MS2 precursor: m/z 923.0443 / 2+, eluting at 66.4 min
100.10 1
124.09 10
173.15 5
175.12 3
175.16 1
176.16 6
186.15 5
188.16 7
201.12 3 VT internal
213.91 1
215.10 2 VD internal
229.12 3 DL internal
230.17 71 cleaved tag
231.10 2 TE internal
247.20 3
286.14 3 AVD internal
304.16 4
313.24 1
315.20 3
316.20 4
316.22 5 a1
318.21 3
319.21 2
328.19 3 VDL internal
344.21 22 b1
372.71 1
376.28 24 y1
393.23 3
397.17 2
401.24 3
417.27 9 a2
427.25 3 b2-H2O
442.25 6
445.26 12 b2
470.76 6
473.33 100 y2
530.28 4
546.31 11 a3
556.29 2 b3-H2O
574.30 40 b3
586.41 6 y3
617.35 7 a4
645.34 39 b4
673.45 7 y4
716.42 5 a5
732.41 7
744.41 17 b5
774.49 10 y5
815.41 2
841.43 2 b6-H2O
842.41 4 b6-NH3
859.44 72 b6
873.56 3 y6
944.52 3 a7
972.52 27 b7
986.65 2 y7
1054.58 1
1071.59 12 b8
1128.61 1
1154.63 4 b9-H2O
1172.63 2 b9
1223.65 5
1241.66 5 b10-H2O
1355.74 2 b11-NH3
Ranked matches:
  [TMT6plex]-NTEAVDLVTSLPK[TMT6plex] (very strong)
Modifications: a TMT 6/10/11-plex tag on the N-terminus and a TMT 6/10/11-plex tag on K13
Theoretical neutral mass: 1844.0661 Da
Precursor error: +4.3 ppm
Intensity explained: 84%
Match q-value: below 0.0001
Protein's organism: Mus musculus
Neutral mass: 1844.074 Da
Stretches of unproven order: none

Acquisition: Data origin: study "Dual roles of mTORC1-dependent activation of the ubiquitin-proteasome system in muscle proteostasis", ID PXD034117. Sample source (organism): Mus musculus. Experimental condition: material: skeletal muscle. Cleaved with trypsin. What were the spectra measured on? Q Exactive HF.